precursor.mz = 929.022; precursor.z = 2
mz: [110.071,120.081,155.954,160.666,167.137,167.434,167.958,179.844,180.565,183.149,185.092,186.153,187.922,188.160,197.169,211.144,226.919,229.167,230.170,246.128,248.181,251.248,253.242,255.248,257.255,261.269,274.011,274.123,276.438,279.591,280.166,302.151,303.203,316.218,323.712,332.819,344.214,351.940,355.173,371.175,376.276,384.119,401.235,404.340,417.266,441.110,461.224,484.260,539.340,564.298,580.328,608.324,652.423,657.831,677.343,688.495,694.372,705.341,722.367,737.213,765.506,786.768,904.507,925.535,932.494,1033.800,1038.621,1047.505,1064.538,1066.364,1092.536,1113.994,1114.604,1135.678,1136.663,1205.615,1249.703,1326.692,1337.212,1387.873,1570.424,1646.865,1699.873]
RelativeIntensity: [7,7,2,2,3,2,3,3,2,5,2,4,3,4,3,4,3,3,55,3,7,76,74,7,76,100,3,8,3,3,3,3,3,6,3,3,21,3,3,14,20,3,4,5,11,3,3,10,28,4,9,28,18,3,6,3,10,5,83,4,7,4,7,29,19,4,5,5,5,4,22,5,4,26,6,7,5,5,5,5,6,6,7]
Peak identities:
376.276 y1 +K[TMT6plex]
539.340 y2 +Y
652.423 y3 +I
765.506 y4 +I
925.535 y5 +C[Carbamidomethyl]
1038.621 y6 +I
1135.678 y7 +P
1249.703 y8 +N
344.214 b1 +[TMT6plex]-N
608.324 b3 +TY
722.367 b4 +N
932.494 b6 +PI
1092.536 b7 +C[Carbamidomethyl]
1205.615 b8 +I
705.341 b4-NH3
316.218 a1
417.266 a2
580.328 a3
694.372 a4
904.507 a6
1064.538 a7
371.175 int PIC[Carbamidomethyl]
484.260 int PIC[Carbamidomethyl]I
230.170 whole tag
Putative IDs: {"[TMT6plex]-NTYNPIC[Carbamidomethyl]IIYK[TMT6plex]": 0.99}
Explained intensity: 45%; Source protein: Uncharacterized protein (MGAL_10B080421, A0A8B6HF91); Position in protein: 93-103; Protein's organism: Mytilus galloprovincialis; Neutral mass: 1856.029 Da

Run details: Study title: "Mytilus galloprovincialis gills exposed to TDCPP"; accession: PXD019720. Sample origin: Mytilus galloprovincialis. The sample: run type: fraction series; material: gills; mixed conditions: control, solvent control (acetone) and TDCPP 10 µg/L at 7 and 28 days; extract: high pH reversed-phase peptide fraction; fraction: fraction 7. Digest: trypsin. Acquisition instrument: LTQ Orbitrap Elite.